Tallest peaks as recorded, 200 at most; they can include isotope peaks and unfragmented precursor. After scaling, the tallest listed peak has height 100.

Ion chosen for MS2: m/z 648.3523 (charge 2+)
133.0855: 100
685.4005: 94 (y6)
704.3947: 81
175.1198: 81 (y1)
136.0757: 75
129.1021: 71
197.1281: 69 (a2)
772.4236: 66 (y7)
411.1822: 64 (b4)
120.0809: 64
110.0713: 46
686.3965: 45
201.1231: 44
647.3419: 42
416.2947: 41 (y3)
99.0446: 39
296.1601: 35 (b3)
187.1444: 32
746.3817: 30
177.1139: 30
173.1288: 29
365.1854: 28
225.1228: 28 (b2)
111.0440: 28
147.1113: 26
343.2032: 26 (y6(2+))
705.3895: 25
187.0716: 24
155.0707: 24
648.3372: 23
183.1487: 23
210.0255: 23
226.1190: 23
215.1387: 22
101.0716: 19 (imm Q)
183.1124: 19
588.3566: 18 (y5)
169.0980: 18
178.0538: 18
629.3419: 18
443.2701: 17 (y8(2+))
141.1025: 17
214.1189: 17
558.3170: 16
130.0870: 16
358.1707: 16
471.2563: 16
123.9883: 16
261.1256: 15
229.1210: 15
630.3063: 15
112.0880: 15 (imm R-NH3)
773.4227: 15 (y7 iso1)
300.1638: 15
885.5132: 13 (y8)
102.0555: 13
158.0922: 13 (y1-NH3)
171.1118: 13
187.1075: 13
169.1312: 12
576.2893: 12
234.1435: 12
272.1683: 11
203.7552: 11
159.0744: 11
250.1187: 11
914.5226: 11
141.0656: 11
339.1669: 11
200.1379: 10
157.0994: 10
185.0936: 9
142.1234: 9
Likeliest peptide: (pyro)-QIADLSPGDKLR
Match probability: 99%
Modifications: cyclisation to pyroglutamate on the N-terminus
Molecular formula: C56H94N16O19
Calculated monoisotopic mass: 1294.6881 Da
Error: +1.5 ppm
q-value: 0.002
Protein match: NCK-interacting protein with SH3 domain (Nckipsd, Q9ESJ4)
Location: 638-649

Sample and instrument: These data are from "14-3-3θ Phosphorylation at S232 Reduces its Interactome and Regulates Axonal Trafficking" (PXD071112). The sample was prepared from Mus musculus. The sample: material: cerebral cortex; genotype: Cre control; sex: female; time: 3 months of age; extract: anti-14-3-3θ immunoprecipitation. Protease for the digest: trypsin. MS/MS on LTQ Orbitrap Velos, fragmentation by HCD.